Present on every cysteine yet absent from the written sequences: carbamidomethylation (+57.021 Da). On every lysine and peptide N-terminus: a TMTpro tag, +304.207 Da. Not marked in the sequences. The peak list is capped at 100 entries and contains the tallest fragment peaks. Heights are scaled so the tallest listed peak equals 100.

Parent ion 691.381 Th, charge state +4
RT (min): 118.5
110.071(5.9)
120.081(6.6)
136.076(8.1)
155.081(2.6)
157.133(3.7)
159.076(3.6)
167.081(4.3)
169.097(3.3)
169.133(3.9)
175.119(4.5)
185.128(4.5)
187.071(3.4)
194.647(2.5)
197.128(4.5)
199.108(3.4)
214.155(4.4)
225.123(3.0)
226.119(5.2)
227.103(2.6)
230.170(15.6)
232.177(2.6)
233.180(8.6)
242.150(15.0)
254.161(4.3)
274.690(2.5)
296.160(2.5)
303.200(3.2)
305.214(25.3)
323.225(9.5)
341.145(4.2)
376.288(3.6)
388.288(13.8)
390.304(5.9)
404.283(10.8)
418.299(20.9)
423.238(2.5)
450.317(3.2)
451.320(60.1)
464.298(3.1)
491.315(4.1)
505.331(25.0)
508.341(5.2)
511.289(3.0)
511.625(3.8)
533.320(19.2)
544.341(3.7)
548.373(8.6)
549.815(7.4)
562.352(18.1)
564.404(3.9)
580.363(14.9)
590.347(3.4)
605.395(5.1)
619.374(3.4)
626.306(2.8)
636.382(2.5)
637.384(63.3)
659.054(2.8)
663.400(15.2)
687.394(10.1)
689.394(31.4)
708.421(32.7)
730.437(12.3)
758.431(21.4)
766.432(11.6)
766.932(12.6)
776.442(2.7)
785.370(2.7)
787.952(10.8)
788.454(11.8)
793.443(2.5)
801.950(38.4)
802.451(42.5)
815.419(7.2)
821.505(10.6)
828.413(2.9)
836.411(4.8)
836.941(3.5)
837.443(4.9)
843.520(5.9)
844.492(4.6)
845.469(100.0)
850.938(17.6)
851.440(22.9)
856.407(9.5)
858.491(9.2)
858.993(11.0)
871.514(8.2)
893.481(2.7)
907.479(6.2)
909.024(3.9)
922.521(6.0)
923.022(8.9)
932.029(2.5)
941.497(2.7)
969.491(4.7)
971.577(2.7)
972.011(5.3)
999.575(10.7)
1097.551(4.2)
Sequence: LSPQDPRPLS[Phospho]PGALQLAGEK
Confidence in the match: confident
Elemental formula: C107[13C]14H203N28[15N]4O38P | Intensity explained: 65% | Cleavages seen: 13 of 19 | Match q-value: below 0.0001 | Protein match: Histone-lysine N-methyltransferase, H3 lysine-79 specific (DOT1L, Q8TEK3) | Protein positions: 825-844 | Organism: Homo sapiens | Observed mass: 2761.495 Da | Stretches of unproven order: P3-Q4, P6-R7, P8-G12
Annotated peaks: {"int(PG)": 155.081, "int(AL-28)": 157.133, "int(GE-28)": 159.076, "int(AL)": 185.128, "int(GE)": 187.071, "int(LQ-28)": 214.155, "int(PQ)": 226.119, "int(LQ)": 242.150, "int(PR)": 254.161, "cleaved tag": 305.214, "int(PQD)": 341.145, "a1": 390.304, "b1": 418.299, "y1": 451.320, "int(PRPL)": 464.298, "b2": 505.331, "b7^2": 549.815, "y2-18": 562.352, "y2": 580.363, "y3-18": 619.374, "y3": 637.384, "b10-98^2": 689.394, "y4": 708.421, "b4": 730.437, "b12-98^2": 766.432, "b12-98^2 13C": 766.932, "b13-98^2": 801.950, "b13-98^2 13C": 802.451, "b12^2": 815.419, "y5": 821.505, "b5": 845.469, "b13^2": 850.938, "b13^2 13C": 851.440, "b14-98^2": 858.491, "b14-98^2 13C": 858.993, "b14^2": 907.479, "b15-98^2": 922.521, "b15-98^2 13C": 923.022}

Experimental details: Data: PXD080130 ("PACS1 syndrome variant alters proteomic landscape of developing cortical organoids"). The material is from Homo sapiens. Recorded for this sample: material: cortical organoids. The proteins had been digested by trypsin. Acquired on Orbitrap Fusion Lumos with HCD.